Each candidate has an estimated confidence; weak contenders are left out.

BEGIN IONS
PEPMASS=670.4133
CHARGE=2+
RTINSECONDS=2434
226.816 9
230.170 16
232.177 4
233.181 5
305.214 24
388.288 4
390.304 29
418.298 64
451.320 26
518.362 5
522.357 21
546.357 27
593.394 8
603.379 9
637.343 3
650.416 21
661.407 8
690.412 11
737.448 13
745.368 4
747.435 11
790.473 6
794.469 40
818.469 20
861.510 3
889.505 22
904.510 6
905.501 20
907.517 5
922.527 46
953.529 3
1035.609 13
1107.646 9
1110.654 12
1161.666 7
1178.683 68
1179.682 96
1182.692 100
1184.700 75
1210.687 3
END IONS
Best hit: [+304.2071]-IQGSGAAK[+304.2071] [firm, 99%]
PTMs: a TMTpro tag on the N-terminus and a TMTpro tag on K8 | Calculated mass: 1338.8116 Da | Precursor error: +0.3 ppm | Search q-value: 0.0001 | Order not shown by the fragments: none
Ion assignments: 418.298 is b1, 922.527 is y7, 794.469 is y6, 390.304 is a1, 546.357 is b2, 451.320 is y1, 305.214 is tag ion, 889.505 is b7, 650.416 is y4, 522.357 is y2, 818.469 is b6, 905.501 is y7-NH3, 737.448 is y5, 690.412 is b4, 747.435 is b5, 603.379 is b3, 593.394 is y3, 661.407 is parent-H2O++, 790.473 is a6, 904.510 is y7-H2O, 518.362 is a2, 861.510 is a7

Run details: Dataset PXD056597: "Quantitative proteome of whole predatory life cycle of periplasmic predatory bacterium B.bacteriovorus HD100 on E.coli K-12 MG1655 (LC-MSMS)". The sample originates from Bdellovibrio bacteriovorus HD100. The sample: strain: HD100 and K-12 MG1655; material: cell pellet; genotype: wild type; medium: Ca/HEPES buffer. Proteolysis: trypsin. Tandem mass spectra were obtained on Orbitrap Fusion Lumos.